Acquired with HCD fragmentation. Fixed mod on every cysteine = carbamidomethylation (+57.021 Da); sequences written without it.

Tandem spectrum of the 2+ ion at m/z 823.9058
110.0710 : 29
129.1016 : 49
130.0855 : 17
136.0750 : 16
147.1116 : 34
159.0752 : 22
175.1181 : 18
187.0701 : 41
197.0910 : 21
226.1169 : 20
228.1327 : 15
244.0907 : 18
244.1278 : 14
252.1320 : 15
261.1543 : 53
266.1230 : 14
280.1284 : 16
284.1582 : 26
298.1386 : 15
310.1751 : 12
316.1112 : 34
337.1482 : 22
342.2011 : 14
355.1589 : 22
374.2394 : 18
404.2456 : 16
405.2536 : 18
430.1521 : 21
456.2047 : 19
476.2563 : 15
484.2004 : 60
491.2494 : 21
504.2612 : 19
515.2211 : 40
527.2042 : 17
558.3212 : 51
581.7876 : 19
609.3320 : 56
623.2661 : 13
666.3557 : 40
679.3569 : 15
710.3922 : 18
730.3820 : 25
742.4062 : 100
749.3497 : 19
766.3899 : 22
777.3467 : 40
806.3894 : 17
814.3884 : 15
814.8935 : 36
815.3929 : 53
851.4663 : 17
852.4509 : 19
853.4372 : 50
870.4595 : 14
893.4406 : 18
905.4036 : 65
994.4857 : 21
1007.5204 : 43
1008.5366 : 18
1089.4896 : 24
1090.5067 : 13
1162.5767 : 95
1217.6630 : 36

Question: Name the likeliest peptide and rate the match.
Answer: DAENPLHQPSPSLNK (99%)

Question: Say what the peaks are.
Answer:
742.4062  y7
905.4036  b8
609.3320  y11²⁺
261.1543  y2
815.3929  precursor-NH3²⁺
558.3212  y5
853.4372  y8-NH3
129.1016  y1-H2O
1007.5204  y9
187.0701  b2
666.3557  y12²⁺
777.3467  b7
1217.6630  y11
814.8935  precursor-H2O²⁺
147.1116  y1
316.1112  b3
110.0710  H immonium
1089.4896  b10
766.3899  y14²⁺
159.0752  a2
430.1521  b4
226.1169  int. QP
852.4509  y8-H2O
504.2612  y9²⁺
749.3497  a7
244.0907  int. EN
374.2394  y3
130.0855  y1-NH3
527.2042  b5
476.2563  int. PLHQ
228.1327  int. LN
244.1278  y2-NH3
266.1230  int. HQ
870.4595  y8
623.2661  b6-NH3

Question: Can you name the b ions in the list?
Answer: b2, b3, b4, b5, b7, b8 and b10.